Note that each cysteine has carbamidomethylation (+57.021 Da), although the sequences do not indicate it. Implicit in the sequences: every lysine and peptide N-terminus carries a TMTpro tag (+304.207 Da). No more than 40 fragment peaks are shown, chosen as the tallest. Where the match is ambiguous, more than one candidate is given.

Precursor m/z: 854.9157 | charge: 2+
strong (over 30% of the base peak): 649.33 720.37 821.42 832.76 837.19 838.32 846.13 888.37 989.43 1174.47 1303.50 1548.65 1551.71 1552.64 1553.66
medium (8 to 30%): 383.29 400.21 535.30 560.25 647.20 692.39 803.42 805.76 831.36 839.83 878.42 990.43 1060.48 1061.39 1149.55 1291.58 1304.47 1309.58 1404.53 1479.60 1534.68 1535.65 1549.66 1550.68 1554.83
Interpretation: TENATGPSSCPQR [0.99]
Modifications: only the fixed ones
Chemical formula: C62[13C]7H114N20[15N]2O26S
Precursor error: -0.1 ppm
Share of listed intensity explained: 55%
Bonds covered: 10 of 12
Protein: PHD finger protein 12 (PHF12, Q96QT6)
Taxon: Homo sapiens
Measured neutral mass: 1707.817 Da
Annotated peaks: y3 at 400.21, b2 at 535.30, y4 at 560.25, y5 at 647.20, b3 at 649.33, a4 at 692.39, b4 at 720.37, b5-H2O at 803.42, b5 at 821.42, y7 at 831.36, prec-H2O++ at 846.13, b6 at 878.42, y8 at 888.37, y9 at 989.43, y9 M+1 at 990.43, y10 at 1060.48, y10 M+1 at 1061.39, b9 at 1149.55, y11 at 1174.47, b10-H2O at 1291.58, y12 at 1303.50, y12 M+1 at 1304.47, b10 at 1309.58, b12 at 1534.68, b12 M+1 at 1535.65

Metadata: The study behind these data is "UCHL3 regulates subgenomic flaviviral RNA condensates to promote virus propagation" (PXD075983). Biological source: Homo sapiens. Sample conditions: strain: HEK293; material: streptavidin pulldown of cell lysate; extract: biotinylated proteins (BASU proximity labelling, streptavidin enrichment); mixed conditions: ZIKV sfRNA-BoxB or control RNA motif, Zika virus or mock infection. The protein sample was treated with trypsin for digestion. Fragment spectra were generated by CID and measured on Q Exactive HF. The fragment scans are low resolution (about ±0.5 m/z).